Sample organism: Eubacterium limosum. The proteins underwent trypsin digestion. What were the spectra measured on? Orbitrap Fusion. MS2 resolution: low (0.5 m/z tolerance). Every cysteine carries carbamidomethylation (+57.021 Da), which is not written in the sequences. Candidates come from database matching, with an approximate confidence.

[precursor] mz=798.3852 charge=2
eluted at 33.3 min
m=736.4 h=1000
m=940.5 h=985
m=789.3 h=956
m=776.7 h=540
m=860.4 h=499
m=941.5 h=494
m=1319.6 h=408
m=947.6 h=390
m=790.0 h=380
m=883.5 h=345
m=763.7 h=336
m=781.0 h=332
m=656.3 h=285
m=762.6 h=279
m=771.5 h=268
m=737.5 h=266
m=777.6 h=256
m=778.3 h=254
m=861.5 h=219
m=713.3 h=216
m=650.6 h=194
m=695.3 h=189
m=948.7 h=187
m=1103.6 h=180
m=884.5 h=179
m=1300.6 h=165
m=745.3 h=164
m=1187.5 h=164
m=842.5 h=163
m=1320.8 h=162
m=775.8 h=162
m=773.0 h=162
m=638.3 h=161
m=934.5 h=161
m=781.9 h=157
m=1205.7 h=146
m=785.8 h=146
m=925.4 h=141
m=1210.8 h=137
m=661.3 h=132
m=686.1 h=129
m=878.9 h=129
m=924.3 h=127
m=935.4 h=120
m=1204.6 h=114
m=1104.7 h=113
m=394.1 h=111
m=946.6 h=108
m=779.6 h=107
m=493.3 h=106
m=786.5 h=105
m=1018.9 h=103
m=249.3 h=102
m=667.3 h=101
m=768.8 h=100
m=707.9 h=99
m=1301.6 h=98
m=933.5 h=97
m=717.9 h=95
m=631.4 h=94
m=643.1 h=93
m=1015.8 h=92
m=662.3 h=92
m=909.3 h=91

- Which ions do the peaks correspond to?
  {"y6": 736.4, "y7": 883.5, "y8": 940.5, "y9": 1103.6, "y10": 1204.6, "y11": 1319.6, "b4": 493.3, "b5": 656.3, "b6": 713.3, "b7": 860.4, "b5-H2O": 638.3, "b6-H2O": 695.3, "b7-H2O": 842.5, "a2": 249.3, "p-H2O++": 789.3, "y6 iso1": 737.5, "b7 iso1": 861.5, "y7 iso1": 884.5, "y8 iso1": 941.5, "y9 iso1": 1104.7, "y11 iso1": 1320.8}

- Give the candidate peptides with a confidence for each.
  LYDTYGFPYDLTK, firm

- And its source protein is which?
  Alanine--tRNA ligase (alaS, A0AAC9QT51), residues 393 to 405.

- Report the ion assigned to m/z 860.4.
  The peak at m/z 860.4 comes from b7, that is, the first 7 residues (LYDTYGF), charge 1+.